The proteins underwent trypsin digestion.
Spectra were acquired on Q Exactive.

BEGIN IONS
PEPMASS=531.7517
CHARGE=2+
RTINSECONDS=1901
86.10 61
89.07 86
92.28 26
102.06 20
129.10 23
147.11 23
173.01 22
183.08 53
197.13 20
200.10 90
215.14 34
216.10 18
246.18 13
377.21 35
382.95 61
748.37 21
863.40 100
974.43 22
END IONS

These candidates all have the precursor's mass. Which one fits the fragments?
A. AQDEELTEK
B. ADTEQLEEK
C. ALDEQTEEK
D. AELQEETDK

(A)

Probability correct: 99%
Peak assignments:
86.10: immonium L/I
102.06: immonium E
129.10: y_1-H2O
147.11: y_1
183.08: b_2-NH3
197.13: int. LT-H2O
200.10: b_2
215.14: int. LT
377.21: y_3
748.37: y_6
863.40: y_7
974.43: y_8-NH3